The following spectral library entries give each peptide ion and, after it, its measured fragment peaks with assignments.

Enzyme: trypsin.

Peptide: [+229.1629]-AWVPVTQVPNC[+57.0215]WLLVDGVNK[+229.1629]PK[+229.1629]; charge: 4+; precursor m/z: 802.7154
110.07(24.6%)
115.09(5.2%)
119.08(4.9%)
120.08(12.6%)
133.09(8.9%)
136.08(5.5%)
159.09(9.1%) Imm-W
169.13(5.4%) internal-VP-CO
175.12(6.4%)
197.13(6.9%) internal-VP
212.10(16.7%) internal-PN
226.12(18.4%)
230.11(15.4%) internal-TQ
230.17(39.7%) intact tag
248.18(17.2%)
258.11(6.4%)
280.16(14.9%) internal-PVT-H2O
298.17(4.9%) internal-PVT
301.21(7.8%) b1
342.21(18.3%)
344.14(5.7%)
347.12(6.3%) internal-C[+57.0215]W
372.13(18.1%) internal-PNC[+57.0215]
376.27(42.5%) y1
426.23(7.2%) internal-PVTQ
433.26(6.2%)
442.32(10.9%)
466.30(5.4%)
467.20(5.9%)
472.82(5.7%) y4²⁺
473.33(28.0%) y2
475.34(31.2%)
487.28(26.8%) b2
530.22(7.0%)
531.35(6.3%)
541.26(5.6%)
550.86(28.8%) y6²⁺
555.40(30.1%)
558.21(8.1%) internal-PNC[+57.0215]W
558.36(9.1%) a3
574.41(17.7%)
586.35(100.0%) b3
598.33(5.9%)
608.37(13.1%) y7²⁺
633.85(5.3%)
657.91(12.7%) y8²⁺
703.45(11.8%)
714.45(14.2%) y9²⁺
723.49(50.2%)
770.99(14.7%) y10²⁺
782.47(26.7%) b5
814.48(4.9%)
831.51(8.4%)
864.53(5.7%)
865.51(8.0%) b6-H2O
883.52(7.6%) b6
944.60(8.8%)
948.61(10.1%)
1011.58(10.6%) b7
1050.09(5.0%)
1100.72(10.7%) y6
1110.65(7.1%) b8
1215.75(9.8%) y7
1314.81(6.6%) y8
ID confidence: very strong, 99%

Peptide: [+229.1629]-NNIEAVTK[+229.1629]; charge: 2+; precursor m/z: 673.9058
110.07(24.1%)
115.09(3.9%)
120.08(3.6%)
136.08(7.5%)
157.13(5.6%)
160.04(4.6%)
171.11(6.1%)
175.12(8.8%)
175.16(9.9%)
178.05(18.2%)
185.09(4.2%)
188.16(7.8%)
199.11(4.9%)
210.03(9.4%)
212.10(3.6%)
228.13(8.7%)
230.17(100.0%) intact tag
247.20(3.6%)
248.18(35.8%)
272.17(4.8%)
273.21(10.8%)
301.21(13.2%)
316.22(5.1%) a1
344.21(13.4%) b1
345.20(4.7%)
359.23(4.0%)
376.28(53.3%) y1
386.26(10.8%)
430.26(5.8%) a2
447.31(14.6%)
455.32(9.1%)
458.25(21.0%) b2
473.33(5.7%)
477.32(19.2%) y2
518.34(5.9%)
533.28(3.5%)
543.35(9.6%) a3
555.26(4.4%)
571.34(10.8%) b3
576.39(5.9%) y3
577.41(8.0%)
587.39(4.8%)
602.37(5.0%)
606.31(4.8%)
631.05(8.2%)
631.38(6.2%)
631.43(4.2%)
647.43(13.7%) y4
656.44(7.7%)
665.39(10.3%) precursor-NH3²⁺
671.39(5.8%)
700.38(11.2%) b4
716.38(7.6%)
771.42(15.5%) b5
776.47(10.5%) y5
854.45(3.6%)
868.51(3.6%)
870.48(11.1%) b6
1003.59(4.6%) y7
1172.66(5.2%)
1188.68(4.6%)
1189.69(12.3%)
1190.68(19.0%)
1191.66(8.8%)
ID confidence: very strong, 99%

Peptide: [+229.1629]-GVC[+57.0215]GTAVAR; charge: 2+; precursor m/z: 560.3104
112.09(14.7%) Imm-R-NH3
114.07(13.6%)
115.09(7.9%)
116.07(11.1%)
143.12(4.4%) internal-AV-CO
157.11(5.0%) y1-H2O
158.09(27.2%) y1-NH3
171.11(4.5%) internal-AV
175.12(100.0%) y1
186.12(4.0%)
188.16(9.5%)
212.10(3.9%)
229.13(20.4%) y2-NH3
230.17(43.0%) intact tag
246.16(8.6%) y2
259.20(7.7%) a1
273.65(4.1%)
287.19(25.7%) b1
301.10(6.6%) internal-C[+57.0215]GT-H2O
319.11(4.0%) internal-C[+57.0215]GT
328.20(5.7%) y3-NH3
329.68(8.7%)
338.69(5.3%)
343.68(24.0%)
345.22(4.3%) y3
352.68(9.1%)
358.27(20.3%) a2
365.20(4.0%)
372.13(4.1%)
374.22(4.2%)
379.20(12.9%)
386.26(20.5%) b2
390.14(4.7%) internal-C[+57.0215]GTA
416.23(8.2%)
416.26(7.6%) y4
489.21(4.6%)
509.29(5.4%)
518.30(4.1%) a3
537.28(4.7%)
538.30(12.1%)
546.29(15.4%) b3
551.31(6.6%) precursor-H2O²⁺
574.33(13.0%) y6
603.31(15.7%) b4
660.33(7.0%)
676.36(11.4%) a5
686.35(20.0%) b5-H2O
704.36(42.7%) b5
731.37(6.7%)
734.36(21.2%) y7
747.40(19.0%) a6
757.39(9.0%) b6-H2O
775.40(90.9%) b6
833.43(8.8%) y8
846.47(8.6%) a7
874.47(28.2%) b7
890.45(18.1%)
918.46(4.4%)
944.47(6.2%)
945.48(13.2%)
946.47(6.7%)
961.49(28.5%)
962.49(70.5%)
963.49(71.6%)
ID confidence: very strong, 99%

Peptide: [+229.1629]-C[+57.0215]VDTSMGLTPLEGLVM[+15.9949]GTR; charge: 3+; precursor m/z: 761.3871
110.07(19.5%)
120.08(16.5%)
136.08(9.9%)
143.12(8.5%)
171.11(11.0%)
175.12(32.4%) y1
183.15(58.1%)
200.14(27.7%)
211.14(23.8%)
214.82(11.5%)
215.14(15.6%)
228.13(19.7%)
230.17(41.1%) intact tag
248.18(16.9%)
272.16(17.1%) internal-GLT
311.17(8.2%)
333.19(12.4%) y3
340.19(15.0%) internal-PLE
343.25(8.4%)
376.27(17.0%)
378.68(10.1%)
387.69(13.2%)
390.20(22.3%) b1
416.22(10.3%) y4-CH4SO
429.23(9.0%)
473.33(10.0%)
482.30(7.7%)
489.27(16.6%) b2
515.29(10.0%) y5-CH4SO
527.28(11.4%)
534.30(8.8%)
572.35(22.5%)
579.29(8.4%) y5
597.79(8.4%)
600.87(7.7%)
604.29(53.4%) b3
623.31(8.3%)
648.39(16.7%)
685.40(52.3%) y7-CH4SO
705.34(24.8%) b4
718.46(13.2%)
729.44(45.0%)
749.40(25.5%) y7
764.38(8.1%) a5
774.36(40.8%) b5-H2O
787.45(8.2%)
792.37(61.8%) b5
796.43(10.8%)
814.44(41.2%) y8-CH4SO
878.44(21.5%) y8
895.41(10.0%) a6
905.40(9.9%) b6-H2O
923.41(24.6%) b6
927.52(20.0%) y9-CH4SO
933.51(18.1%)
934.51(30.0%)
980.43(98.4%) b7
1024.57(100.0%) y10-CH4SO
1033.58(12.8%)
1088.57(24.1%) y10
1093.52(17.5%) b8
1176.56(8.7%) b9-H2O
1193.61(9.4%)
1302.74(9.7%)
ID confidence: very strong, 99%